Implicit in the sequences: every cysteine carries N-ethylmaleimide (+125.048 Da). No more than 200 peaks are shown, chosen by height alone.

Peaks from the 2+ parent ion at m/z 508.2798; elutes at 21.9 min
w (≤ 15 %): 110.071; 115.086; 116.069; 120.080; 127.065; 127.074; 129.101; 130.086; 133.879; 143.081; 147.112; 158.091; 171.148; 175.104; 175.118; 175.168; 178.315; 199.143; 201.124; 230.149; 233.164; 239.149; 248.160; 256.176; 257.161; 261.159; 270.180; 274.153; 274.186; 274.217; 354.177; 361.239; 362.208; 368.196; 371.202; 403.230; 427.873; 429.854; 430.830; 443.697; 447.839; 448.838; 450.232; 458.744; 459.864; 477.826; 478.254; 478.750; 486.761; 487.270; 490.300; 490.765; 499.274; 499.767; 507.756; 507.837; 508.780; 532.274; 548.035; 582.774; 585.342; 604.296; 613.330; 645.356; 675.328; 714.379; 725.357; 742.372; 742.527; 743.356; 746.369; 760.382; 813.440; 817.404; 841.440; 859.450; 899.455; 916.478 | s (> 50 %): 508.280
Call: VRDIEEVR
Confidence: near certain, 99%
Modifications: none | Elemental formula: C42H74N14O15 | Calculated mass: 1014.5458 Da | Intensity explained: 83% | Bond coverage: 7 of 7 | Precursor neutral mass: 1014.545 Da
Peak annotations: y1-NH3+ = 158.091, y1+ = 175.118, b2-NH3+ = 239.149, b2+ = 256.176, y2-NH3+ = 257.161, y2+ = 274.186, b3-NH3+ = 354.177, b3+ = 371.202, y3+ = 403.230, y7-NH3++ = 450.232, y7++ = 458.744, p-H2O++ = 499.274, p-NH3++ = 499.767, p++ = 508.280, p++ 13C = 508.780, y4+ = 532.274, b5+ = 613.330, y5+ = 645.356, a6+ = 714.379, b6+ = 742.372, y6-NH3+ = 743.356, y6+ = 760.382, a7+ = 813.440, b7+ = 841.440, y7-NH3+ = 899.455, y7+ = 916.478

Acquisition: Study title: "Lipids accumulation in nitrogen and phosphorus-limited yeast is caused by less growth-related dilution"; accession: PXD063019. The study's record names Yarrowia lipolytica and Rhodotorula toruloides. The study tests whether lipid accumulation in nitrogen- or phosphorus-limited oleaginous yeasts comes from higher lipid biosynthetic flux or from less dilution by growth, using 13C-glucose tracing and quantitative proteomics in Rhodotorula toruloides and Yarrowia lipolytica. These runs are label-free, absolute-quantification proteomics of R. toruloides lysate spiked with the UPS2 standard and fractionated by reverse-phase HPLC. Recorded for this sample: strain: IFO0880; material: cells; method: label-free data-dependent acquisition, Orbitrap Fusion Lumos. Digested with trypsin. Acquired with HCD fragmentation.